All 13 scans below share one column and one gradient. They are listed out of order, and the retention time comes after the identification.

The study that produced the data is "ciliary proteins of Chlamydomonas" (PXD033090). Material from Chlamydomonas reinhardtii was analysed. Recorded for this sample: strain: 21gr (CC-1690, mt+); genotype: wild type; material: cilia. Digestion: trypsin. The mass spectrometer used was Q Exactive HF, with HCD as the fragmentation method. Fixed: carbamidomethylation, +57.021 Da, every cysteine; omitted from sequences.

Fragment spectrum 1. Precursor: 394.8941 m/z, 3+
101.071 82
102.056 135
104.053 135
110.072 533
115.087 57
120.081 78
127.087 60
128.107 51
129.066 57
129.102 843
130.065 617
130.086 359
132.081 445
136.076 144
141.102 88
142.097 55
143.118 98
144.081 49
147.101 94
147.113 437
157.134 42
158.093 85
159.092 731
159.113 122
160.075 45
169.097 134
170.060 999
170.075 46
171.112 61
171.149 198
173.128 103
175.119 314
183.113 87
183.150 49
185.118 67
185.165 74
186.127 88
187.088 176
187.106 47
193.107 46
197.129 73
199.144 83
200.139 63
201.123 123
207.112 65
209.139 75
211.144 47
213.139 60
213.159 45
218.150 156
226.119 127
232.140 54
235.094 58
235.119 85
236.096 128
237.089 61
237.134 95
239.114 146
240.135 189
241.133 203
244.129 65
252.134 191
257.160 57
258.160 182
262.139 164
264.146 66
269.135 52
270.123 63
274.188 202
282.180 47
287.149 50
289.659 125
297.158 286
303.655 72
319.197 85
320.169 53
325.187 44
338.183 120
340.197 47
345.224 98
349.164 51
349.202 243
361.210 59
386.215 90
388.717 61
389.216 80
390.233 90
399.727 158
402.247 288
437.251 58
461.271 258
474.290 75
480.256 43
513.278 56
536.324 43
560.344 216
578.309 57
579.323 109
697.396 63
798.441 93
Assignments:
147.113	y1+
218.150	y2+
319.197	y3+
390.233	y4+
461.271	y5+
560.344	y6+
697.396	y7+
349.202	y7++
798.441	y8+
399.727	y8++
129.102	y1-H2O+
130.086	y1-NH3+
200.139	y2-H2O+
201.123	y2-NH3+
187.106	y4-NH3++
340.197	y7-H2O++
258.160	a2+
389.216	precursor-NH3+++
226.119	internal AAT-H2O
244.129	internal AAT
320.169	internal VTH-H2O
338.183	internal VTH
437.251	internal VVTH
110.072	imm(H)
159.092	imm(W)
Sequence: WVVTHVAATAK, 0.99
tR = 29.9 min

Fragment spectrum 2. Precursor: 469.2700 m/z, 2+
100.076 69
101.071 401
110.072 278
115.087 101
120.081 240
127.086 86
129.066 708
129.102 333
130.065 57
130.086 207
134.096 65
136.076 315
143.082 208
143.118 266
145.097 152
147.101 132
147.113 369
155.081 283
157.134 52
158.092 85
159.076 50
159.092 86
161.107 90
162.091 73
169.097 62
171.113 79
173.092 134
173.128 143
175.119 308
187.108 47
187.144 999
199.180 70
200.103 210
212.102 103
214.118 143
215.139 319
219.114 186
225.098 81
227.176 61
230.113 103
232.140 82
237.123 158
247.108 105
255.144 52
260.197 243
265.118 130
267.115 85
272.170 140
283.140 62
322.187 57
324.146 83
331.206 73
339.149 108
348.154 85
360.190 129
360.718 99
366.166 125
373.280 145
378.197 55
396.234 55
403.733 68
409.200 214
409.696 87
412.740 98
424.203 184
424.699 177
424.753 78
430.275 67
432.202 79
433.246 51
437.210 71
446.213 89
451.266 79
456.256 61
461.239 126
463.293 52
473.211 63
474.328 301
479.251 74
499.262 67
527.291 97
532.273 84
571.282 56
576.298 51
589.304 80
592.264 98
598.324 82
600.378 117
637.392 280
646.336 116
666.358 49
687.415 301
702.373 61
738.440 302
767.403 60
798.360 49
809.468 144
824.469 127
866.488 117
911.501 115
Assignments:
147.113	y1+
260.197	y2+
373.280	y3+
474.328	y4+
637.392	y5+
738.440	y6+
809.468	y7+
866.488	y8+
129.066	b2+
200.103	b3+
129.102	y1-H2O+
130.086	y1-NH3+
360.718	y6-H2O++
396.234	y7-H2O++
283.140	b4-H2O+
101.071	a2+
212.102	internal GAT-H2O
230.113	internal GAT
348.154	internal TYT-H2O
366.166	internal TYT
479.251	internal TYTL
136.076	imm(Y)
Sequence: AGATYTLIK, 0.90
tR = 34.5 min

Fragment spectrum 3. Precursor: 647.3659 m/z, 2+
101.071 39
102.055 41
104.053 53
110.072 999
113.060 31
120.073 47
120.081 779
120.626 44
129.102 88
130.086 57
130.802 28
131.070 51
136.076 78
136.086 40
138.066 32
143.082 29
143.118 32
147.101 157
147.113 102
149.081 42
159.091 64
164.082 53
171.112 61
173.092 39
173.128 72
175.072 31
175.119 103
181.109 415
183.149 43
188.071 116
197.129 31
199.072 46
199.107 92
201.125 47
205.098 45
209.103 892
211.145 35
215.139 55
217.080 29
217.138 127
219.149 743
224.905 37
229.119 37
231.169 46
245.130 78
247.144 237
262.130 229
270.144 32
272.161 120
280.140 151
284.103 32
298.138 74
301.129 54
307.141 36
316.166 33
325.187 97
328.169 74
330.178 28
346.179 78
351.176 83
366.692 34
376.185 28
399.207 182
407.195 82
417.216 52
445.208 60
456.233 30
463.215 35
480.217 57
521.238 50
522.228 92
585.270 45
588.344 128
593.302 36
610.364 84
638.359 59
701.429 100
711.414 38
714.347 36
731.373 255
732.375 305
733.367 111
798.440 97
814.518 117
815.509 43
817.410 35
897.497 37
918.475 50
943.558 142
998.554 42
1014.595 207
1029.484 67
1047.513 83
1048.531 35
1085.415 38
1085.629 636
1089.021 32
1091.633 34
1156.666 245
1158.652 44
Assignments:
175.119	y1+
588.344	y6+
701.429	y7+
814.518	y8+
943.558	y9+
1014.595	y10+
1085.629	y11+
1156.666	y12+
209.103	b2+
280.140	b3+
351.176	b4+
480.217	b5+
593.302	b6+
330.178	y3-NH3+
262.130	b3-H2O+
181.109	a2+
638.359	precursor-H2O++
143.082	internal AA
143.118	internal LG-CO
171.112	internal LG
173.092	internal AT
102.055	imm(E)
110.072	imm(H)
Sequence: HAAAELLGALATR, 0.99
Likely co-fragmented peptide: FVESVPLNMEK (2+), giving y1+ 147.113, b2+ 247.144, b3+ 376.185, y3+ 407.195, b4+ 463.215, y4+ 521.238, y6+ 731.373
tR = 91.7 min

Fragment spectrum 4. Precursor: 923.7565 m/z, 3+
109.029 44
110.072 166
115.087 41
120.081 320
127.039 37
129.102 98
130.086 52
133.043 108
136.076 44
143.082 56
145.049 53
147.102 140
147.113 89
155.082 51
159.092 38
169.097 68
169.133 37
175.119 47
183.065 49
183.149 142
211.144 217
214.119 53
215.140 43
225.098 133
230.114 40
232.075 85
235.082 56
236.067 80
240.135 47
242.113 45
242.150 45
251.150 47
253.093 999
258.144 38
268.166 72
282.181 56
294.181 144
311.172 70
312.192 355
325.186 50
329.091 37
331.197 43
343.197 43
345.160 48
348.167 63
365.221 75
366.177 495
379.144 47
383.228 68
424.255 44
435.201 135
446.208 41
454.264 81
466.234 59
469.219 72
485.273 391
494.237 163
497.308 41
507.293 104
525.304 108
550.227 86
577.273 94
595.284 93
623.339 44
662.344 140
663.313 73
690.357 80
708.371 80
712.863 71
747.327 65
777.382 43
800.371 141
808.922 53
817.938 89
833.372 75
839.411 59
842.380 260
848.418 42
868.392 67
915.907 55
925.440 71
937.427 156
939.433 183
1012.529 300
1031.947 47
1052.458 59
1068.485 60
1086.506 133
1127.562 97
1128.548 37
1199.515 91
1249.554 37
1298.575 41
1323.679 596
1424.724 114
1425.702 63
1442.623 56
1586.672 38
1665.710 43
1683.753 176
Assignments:
147.113	y1+
435.201	y3+
550.227	y4+
663.313	y5+
800.371	y6+
937.427	y7+
469.219	y7++
1052.458	y8+
1199.515	y9+
1298.575	y10+
1683.753	y15+
842.380	y15++
915.907	y16++
253.093	b2+
366.177	b3+
494.237	b4+
595.284	b5+
708.371	b6+
868.392	b7+
939.433	b8+
1086.506	b9+
129.102	y1-H2O+
130.086	y1-NH3+
258.144	y2-NH3+
833.372	y15-H2O++
235.082	b2-H2O+
348.167	b3-H2O+
577.273	b5-H2O+
690.357	b6-H2O+
1068.485	b9-H2O+
225.098	a2+
155.082	internal PG
215.140	internal TL
230.114	internal QT
232.075	internal CA
242.113	internal PGS
242.150	internal LQ
251.150	internal HL
325.186	internal LQT-H2O
343.197	internal LQT
345.160	internal LCA
379.144	internal CAF
446.208	internal TLCA
110.072	imm(H)
120.081	imm(F)
133.043	imm(C(cam))
Sequence: DHLQTLCAFPGSGSVFDHHLDCQK, 0.99
Likely co-fragmented peptide: AAAPLTPVDPESTLPGPSK (2+), giving b2+ 143.082, b3+ 214.119, b4+ 311.172, y3+ 331.197, b5+ 424.255, y5+ 485.273, b6+ 525.304, y10+ 1012.529, y11+ 1127.562, y13+ 1323.679, y14+ 1424.724
tR = 107.1 min

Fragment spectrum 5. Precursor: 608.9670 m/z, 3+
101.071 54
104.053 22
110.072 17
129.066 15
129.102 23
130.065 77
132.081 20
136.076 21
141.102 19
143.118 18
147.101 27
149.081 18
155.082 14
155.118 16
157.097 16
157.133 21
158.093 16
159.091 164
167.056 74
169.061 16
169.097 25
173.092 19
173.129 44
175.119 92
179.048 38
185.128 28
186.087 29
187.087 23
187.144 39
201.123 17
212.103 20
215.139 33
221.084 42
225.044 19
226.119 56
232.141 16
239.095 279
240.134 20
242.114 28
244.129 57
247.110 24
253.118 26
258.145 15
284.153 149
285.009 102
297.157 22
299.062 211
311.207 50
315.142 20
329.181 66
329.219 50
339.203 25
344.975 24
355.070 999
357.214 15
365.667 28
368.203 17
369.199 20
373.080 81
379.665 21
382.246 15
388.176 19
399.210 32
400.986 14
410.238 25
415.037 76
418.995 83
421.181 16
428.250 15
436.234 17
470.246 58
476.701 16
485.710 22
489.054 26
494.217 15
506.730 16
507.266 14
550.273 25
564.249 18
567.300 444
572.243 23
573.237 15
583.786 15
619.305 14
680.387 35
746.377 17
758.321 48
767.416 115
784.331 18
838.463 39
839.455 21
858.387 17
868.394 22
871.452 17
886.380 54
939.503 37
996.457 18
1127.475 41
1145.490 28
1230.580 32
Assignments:
175.119	y1+
399.210	y3+
470.246	y4+
567.300	y5+
284.153	y5++
680.387	y6+
767.416	y7+
939.503	y9+
186.087	b2+
572.243	b5+
758.321	b6+
379.665	b6++
886.380	b7+
494.217	b8++
1145.490	b10+
550.273	y5-NH3+
169.061	b2-NH3+
564.249	b10-H2O++
158.093	a2+
858.387	a7+
573.237	internal DRDW
101.071	imm(Q)
110.072	imm(H)
159.091	imm(W)
Sequence: GQDRDWQTASLPASHR, 0.99
tR = 28.2 min

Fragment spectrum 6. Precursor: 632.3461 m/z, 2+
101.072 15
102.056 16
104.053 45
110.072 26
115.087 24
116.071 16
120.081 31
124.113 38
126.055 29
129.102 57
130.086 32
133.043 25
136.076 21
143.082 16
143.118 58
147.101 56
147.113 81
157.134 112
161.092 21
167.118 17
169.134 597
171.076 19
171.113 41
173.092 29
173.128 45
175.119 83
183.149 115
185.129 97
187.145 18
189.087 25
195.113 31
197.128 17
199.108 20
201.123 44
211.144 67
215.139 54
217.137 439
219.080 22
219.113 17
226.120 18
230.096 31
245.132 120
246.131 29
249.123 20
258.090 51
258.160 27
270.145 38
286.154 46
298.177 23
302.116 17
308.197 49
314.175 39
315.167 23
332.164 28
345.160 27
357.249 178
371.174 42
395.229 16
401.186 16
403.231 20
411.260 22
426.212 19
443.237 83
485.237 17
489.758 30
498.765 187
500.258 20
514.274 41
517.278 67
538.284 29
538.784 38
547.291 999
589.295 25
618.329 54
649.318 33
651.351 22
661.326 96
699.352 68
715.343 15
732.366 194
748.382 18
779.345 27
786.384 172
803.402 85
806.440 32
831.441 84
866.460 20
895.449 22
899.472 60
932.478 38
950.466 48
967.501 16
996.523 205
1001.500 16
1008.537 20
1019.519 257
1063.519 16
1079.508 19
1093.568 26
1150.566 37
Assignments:
175.119	y1+
443.237	y5+
514.274	y6+
699.352	y8+
786.384	y9+
899.472	y10+
996.523	y11+
498.765	y11++
1093.568	y12+
547.291	y12++
171.113	b2+
426.212	y5-NH3+
489.758	y11-H2O++
538.284	y12-H2O++
538.784	y12-NH3++
143.118	a2+
226.120	internal APG
298.177	internal PLS
308.197	internal LPP
395.229	internal PPLS
101.072	imm(Q)
Sequence: GLPPLSGQAPGGGR, 0.99
tR = 50.3 min

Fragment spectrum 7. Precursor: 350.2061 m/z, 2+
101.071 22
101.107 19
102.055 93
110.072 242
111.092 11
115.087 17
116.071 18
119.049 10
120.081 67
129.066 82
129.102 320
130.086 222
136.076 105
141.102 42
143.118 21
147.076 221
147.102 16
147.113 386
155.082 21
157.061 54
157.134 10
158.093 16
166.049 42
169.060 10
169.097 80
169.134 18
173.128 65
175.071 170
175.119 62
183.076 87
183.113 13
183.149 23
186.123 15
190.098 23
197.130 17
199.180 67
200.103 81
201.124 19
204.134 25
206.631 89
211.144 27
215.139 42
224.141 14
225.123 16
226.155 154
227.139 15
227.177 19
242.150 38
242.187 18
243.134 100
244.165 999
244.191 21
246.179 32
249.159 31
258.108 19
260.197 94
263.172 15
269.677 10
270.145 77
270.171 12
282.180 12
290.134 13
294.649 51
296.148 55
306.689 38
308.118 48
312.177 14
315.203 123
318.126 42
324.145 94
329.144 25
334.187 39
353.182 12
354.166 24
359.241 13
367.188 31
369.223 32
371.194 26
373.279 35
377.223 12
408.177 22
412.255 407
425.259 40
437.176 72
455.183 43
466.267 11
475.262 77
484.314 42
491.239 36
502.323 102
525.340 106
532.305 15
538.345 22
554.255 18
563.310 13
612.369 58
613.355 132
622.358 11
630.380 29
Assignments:
147.113	y1+
244.165	y2+
315.203	y3+
412.255	y4+
206.631	y4++
525.340	y5+
263.172	y5++
612.369	y6+
306.689	y6++
175.071	b2+
129.102	y1-H2O+
130.086	y1-NH3+
226.155	y2-H2O+
227.139	y2-NH3+
157.061	b2-H2O+
270.145	b3-H2O+
147.076	a2+
141.102	internal PA-CO
169.097	internal PA
173.128	internal SL-CO
183.113	internal SL-H2O
183.149	internal LP-CO
201.124	internal SL
211.144	internal LP
282.180	internal LPA
101.107	imm(K)
Sequence: SSLPAPK, 0.99
tR = 8.4 min

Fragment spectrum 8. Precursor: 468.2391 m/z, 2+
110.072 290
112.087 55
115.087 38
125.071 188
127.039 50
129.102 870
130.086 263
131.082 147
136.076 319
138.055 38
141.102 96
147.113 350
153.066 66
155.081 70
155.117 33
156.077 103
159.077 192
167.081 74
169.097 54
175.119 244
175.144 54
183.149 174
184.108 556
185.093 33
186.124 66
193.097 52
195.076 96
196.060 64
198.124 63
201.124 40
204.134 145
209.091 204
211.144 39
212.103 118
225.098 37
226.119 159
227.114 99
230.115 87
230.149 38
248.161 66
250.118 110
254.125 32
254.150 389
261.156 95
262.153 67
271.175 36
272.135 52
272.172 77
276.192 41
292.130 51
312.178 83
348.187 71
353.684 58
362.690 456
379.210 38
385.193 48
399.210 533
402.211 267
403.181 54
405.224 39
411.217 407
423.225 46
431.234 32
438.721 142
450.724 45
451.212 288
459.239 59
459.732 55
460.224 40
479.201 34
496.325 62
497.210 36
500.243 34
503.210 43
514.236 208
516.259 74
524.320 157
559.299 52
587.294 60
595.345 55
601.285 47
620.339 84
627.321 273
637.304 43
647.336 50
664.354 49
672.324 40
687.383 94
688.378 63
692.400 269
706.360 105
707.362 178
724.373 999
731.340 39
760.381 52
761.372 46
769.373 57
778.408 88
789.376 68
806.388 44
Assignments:
175.119	y1+
262.153	y2+
399.210	y3+
514.236	y4+
627.321	y5+
724.373	y6+
362.690	y6++
411.217	y7++
212.103	b2+
497.210	y4-NH3+
706.360	y6-H2O+
353.684	y6-H2O++
402.211	y7-H2O++
195.076	b2-NH3+
292.130	b3-NH3+
184.108	a2+
423.225	internal PPLD
110.072	imm(H)
112.087	imm(R-NH3)
Sequence: NPPLDHSR, 0.99
tR = 4.6 min

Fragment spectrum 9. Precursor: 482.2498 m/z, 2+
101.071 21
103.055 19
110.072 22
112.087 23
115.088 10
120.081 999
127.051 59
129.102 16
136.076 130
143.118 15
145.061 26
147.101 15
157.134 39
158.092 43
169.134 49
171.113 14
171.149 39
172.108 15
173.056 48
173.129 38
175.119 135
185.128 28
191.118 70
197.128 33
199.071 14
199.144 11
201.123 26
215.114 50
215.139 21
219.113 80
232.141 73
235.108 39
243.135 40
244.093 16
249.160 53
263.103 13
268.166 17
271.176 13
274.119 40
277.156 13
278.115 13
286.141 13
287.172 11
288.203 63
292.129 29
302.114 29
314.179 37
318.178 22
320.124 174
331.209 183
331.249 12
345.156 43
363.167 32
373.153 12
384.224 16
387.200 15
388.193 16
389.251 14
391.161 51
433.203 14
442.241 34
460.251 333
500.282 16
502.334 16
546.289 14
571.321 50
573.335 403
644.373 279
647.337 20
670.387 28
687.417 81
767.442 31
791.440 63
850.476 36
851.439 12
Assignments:
175.119	y1+
232.141	y2+
331.209	y3+
460.251	y4+
573.335	y5+
287.172	y5++
644.373	y6+
791.440	y7+
173.056	b2+
320.124	b3+
391.161	b4+
158.092	y1-NH3+
215.114	y2-NH3+
314.179	y3-NH3+
442.241	y4-H2O+
302.114	b3-H2O+
373.153	b4-H2O+
145.061	a2+
292.129	a3+
363.167	a4+
157.134	internal AI-CO
185.128	internal AI
191.118	internal FA-CO
215.139	internal IE-CO
219.113	internal FA
235.108	internal DF-CO
243.135	internal IE
263.103	internal DF
286.141	internal EVG
112.087	imm(R-NH3)
120.081	imm(F)
Sequence: GDFAIEVGR, 0.99
tR = 59.3 min

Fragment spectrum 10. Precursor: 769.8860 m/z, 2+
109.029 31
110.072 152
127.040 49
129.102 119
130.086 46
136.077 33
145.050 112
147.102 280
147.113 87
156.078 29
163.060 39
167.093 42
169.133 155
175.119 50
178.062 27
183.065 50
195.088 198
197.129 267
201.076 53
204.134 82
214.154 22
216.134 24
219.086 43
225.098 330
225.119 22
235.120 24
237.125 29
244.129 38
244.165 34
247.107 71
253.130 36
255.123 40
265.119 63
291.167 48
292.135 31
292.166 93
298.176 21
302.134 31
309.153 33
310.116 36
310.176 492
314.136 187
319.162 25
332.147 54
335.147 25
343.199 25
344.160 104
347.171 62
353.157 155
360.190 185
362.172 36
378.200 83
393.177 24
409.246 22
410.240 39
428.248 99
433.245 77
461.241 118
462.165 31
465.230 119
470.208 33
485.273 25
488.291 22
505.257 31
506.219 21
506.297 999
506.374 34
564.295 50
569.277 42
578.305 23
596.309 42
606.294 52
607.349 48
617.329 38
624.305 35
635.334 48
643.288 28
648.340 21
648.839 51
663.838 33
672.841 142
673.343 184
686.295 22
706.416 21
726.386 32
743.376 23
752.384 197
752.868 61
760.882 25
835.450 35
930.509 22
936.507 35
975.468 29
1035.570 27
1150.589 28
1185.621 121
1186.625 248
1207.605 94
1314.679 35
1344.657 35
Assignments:
147.113	y1+
204.134	y2+
291.167	y3+
378.200	y4+
465.230	y5+
564.295	y6+
635.334	y7+
835.450	y9+
936.507	y10+
1035.570	y11+
1150.589	y12+
1207.605	y13+
1344.657	y14+
672.841	y14++
195.088	b2+
332.147	b3+
975.468	b10+
129.102	y1-H2O+
130.086	y1-NH3+
360.190	y4-H2O+
617.329	y7-H2O+
663.838	y14-H2O++
314.136	b3-H2O+
686.295	b7-H2O+
167.093	a2+
760.882	precursor-H2O++
310.116	internal HGD
110.072	imm(H)
673.343	y14++ isotope
Sequence: GHHGDVTSLAVSSSGK, 0.99
tR = 10.5 min

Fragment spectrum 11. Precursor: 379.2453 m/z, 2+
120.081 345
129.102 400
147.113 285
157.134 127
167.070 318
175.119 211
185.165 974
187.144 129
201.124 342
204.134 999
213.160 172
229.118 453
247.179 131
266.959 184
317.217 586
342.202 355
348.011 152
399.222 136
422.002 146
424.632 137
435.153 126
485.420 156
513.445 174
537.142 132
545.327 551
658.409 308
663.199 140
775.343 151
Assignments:
147.113	y1+
204.134	y2+
317.217	y3+
545.327	y5+
658.409	y6+
213.160	b2+
129.102	y1-H2O+
185.165	a2+
201.124	internal LD-CO
229.118	internal LD
342.202	internal LDL
399.222	internal DLLG
Sequence: VLDLLGK, 0.95
tR = 67.3 min

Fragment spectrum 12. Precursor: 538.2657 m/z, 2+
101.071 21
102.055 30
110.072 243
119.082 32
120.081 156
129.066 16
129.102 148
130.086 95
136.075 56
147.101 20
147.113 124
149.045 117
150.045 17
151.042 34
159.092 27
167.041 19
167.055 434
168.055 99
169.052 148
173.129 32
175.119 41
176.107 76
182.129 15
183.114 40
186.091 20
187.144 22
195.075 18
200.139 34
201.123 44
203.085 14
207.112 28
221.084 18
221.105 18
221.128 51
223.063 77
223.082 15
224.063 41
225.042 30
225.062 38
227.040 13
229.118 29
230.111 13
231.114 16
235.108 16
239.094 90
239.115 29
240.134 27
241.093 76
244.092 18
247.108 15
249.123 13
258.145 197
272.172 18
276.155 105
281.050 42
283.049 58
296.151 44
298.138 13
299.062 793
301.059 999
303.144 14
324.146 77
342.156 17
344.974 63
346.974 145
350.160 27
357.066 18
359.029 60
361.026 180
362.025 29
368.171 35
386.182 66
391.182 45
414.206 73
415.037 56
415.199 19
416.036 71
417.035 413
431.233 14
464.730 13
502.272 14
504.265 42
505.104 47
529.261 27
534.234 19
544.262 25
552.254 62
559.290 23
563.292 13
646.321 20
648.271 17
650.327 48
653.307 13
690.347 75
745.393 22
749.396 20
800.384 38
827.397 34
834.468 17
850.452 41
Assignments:
147.113	y1+
276.155	y2+
391.182	y3+
504.265	y4+
690.347	y5+
827.397	y6+
414.206	y6++
464.730	y7++
249.123	b2+
386.182	b3+
129.102	y1-H2O+
130.086	y1-NH3+
258.145	y2-H2O+
231.114	b2-H2O+
368.171	b3-H2O+
221.128	a2+
529.261	precursor-H2O++
415.199	internal WLD
552.254	internal HWLD
102.055	imm(E)
110.072	imm(H)
120.081	imm(F)
159.092	imm(W)
Sequence: FTHWLDEK, 0.99
tR = 33.1 min

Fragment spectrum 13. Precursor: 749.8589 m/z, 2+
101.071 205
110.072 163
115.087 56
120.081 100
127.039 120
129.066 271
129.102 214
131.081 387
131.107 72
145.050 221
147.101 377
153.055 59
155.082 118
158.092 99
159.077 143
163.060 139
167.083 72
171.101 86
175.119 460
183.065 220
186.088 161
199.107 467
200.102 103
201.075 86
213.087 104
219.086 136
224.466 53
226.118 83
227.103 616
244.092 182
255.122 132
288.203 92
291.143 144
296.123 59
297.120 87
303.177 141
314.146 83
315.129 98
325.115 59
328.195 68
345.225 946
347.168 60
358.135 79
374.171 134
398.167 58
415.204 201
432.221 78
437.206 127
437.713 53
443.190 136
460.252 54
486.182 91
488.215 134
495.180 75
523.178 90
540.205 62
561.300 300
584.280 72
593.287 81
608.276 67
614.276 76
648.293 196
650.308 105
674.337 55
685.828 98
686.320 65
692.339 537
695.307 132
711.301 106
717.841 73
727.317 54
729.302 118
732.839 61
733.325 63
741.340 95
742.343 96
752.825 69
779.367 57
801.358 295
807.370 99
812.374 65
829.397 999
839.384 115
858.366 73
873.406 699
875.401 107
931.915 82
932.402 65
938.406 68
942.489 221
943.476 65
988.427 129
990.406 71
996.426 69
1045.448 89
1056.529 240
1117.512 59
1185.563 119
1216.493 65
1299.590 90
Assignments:
175.119	y1+
288.203	y2+
345.225	y3+
460.252	y4+
561.300	y5+
692.339	y6+
829.397	y7+
415.204	y7++
942.489	y8+
1056.529	y9+
1185.563	y10+
593.287	y10++
1299.590	y11+
650.308	y11++
685.828	y12++
129.066	b2+
200.102	b3+
314.146	b4+
443.190	b5+
807.370	b8+
938.406	b9+
158.092	y1-NH3+
328.195	y3-NH3+
674.337	y6-H2O+
812.374	y7-NH3+
584.280	y10-H2O++
297.120	b4-NH3+
540.205	b6-NH3+
101.071	a2+
741.340	precursor-NH3++
186.088	internal AN
244.092	internal NE
315.129	internal ANE
358.135	internal NEN
110.072	imm(H)
Sequence: GAANENIHMTDGIR, 0.99
Likely co-fragmented peptide: SAPEFNPDGSEKDPQSEEQR (3+), giving b2+ 159.077, y2+ 303.177, y3+ 432.221, y5+ 648.293, b8+ 858.366, y7+ 873.406, y8+ 988.427
tR = 28.5 min